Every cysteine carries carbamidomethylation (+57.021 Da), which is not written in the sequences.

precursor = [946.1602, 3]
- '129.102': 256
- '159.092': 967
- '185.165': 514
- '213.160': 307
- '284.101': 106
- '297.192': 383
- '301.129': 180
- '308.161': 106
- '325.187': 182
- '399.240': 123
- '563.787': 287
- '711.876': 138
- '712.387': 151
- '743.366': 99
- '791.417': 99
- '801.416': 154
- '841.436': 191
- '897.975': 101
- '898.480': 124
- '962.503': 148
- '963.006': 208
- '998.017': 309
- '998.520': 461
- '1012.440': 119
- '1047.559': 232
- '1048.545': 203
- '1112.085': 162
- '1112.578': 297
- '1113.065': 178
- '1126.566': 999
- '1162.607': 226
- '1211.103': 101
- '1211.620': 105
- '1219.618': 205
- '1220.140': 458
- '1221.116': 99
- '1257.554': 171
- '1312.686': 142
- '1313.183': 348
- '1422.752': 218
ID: VLWNTEVAEITGTPAKPPMPQSVSGAR (prob. 90%)
Formula: C125H202N34O39S
Calculated monoisotopic mass: 2835.4589 Da
Precursor error: -0.1 ppm
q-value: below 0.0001
Order not shown by the fragments: V1-L2, T11-T13, P14-K16, P17-M19, P20-R27
Annotation: 801.416: y8 | 1126.566: y11 | 563.787: y11(2+) | 1422.752: y14 | 711.876: y14(2+) | 841.436: y17(2+) | 897.975: y18(2+) | 962.503: y19(2+) | 998.017: y20(2+) | 1047.559: y21(2+) | 1112.085: y22(2+) | 1162.607: y23(2+) | 1219.618: y24(2+) | 213.160: b2 | 399.240: b3 | 743.366: b6 | 1211.103: y24-NH3(2+) | 185.165: a2 | 297.192: int PAK | 301.129: int WN | 159.092: W immonium | 898.480: y18(2+) 13C | 963.006: y19(2+) 13C | 998.520: y20(2+) 13C | 1112.578: y22(2+) 13C

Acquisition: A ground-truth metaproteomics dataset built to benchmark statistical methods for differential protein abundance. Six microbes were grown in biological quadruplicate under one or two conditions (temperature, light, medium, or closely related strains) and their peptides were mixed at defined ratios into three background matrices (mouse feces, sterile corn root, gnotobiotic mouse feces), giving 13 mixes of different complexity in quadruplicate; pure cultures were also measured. The protease here was trypsin. Setup: Orbitrap Exploris 480, HCD.